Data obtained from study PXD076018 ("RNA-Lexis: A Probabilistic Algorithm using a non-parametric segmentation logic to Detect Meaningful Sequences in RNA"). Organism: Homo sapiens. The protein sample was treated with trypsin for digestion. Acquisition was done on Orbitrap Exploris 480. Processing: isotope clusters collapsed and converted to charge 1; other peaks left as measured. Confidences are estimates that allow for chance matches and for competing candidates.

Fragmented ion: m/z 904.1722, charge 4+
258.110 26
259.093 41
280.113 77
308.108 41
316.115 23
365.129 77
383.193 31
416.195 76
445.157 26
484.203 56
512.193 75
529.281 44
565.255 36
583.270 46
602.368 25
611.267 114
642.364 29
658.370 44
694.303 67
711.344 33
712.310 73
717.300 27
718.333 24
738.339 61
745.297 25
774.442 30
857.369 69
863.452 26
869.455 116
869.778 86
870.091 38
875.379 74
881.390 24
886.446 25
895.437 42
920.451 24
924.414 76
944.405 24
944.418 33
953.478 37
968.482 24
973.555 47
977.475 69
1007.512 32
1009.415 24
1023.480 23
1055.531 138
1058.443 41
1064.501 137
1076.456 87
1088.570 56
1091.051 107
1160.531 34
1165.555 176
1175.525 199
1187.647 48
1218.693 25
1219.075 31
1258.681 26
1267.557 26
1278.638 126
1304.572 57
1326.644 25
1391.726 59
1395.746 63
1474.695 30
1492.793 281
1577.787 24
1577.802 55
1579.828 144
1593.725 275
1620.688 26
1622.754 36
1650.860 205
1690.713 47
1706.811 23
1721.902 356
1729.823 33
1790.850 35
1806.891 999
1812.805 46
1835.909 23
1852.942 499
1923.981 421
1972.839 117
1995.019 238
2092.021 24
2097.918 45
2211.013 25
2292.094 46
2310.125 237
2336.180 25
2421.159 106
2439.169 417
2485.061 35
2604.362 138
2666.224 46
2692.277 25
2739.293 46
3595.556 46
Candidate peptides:
1) C[Carbamidomethyl]FGFVTYSNVEEADAAMAASPHAVDGNTVELK[Carbamidomethyl]R [0.55]
2) C[Carbamidomethyl]FGFVTYSNVEEADAAMAASPHAVDGNTVE[Carbamidomethyl]LKR [0.15]
The fragments leave the site open.
Peak annotations for the first candidate: [(602.368, "y_4"), (973.555, "y_8"), (1088.570, "y_9"), (1187.647, "y_10"), (1258.681, "y_11"), (1395.746, "y_12"), (1492.793, "y_13"), (1579.828, "y_14"), (1650.860, "y_15"), (1721.902, "y_16"), (1852.942, "y_17"), (1923.981, "y_18"), (1995.019, "y_19"), (1055.531, "y_20²⁺"), (1091.051, "y_21²⁺"), (2310.125, "y_22"), (2439.169, "y_23"), (1326.644, "y_25²⁺"), (2739.293, "y_26"), (308.108, "b_2"), (365.129, "b_3"), (611.267, "b_5"), (712.310, "b_6"), (875.379, "b_7"), (1076.456, "b_9"), (1175.525, "b_10"), (1304.572, "b_11"), (1690.713, "b_15"), (1835.909, "y_17-NH3"), (2092.021, "y_20-H2O"), (2421.159, "y_23-H2O"), (694.303, "b_6-H2O"), (857.369, "b_7-H2O"), (944.405, "b_8-H2O"), (1058.443, "b_9-H2O"), (280.113, "a_2"), (583.270, "a_5"), (258.110, "ADA internal"), (259.093, "EE internal"), (316.115, "EAD internal"), (445.157, "EEAD internal")]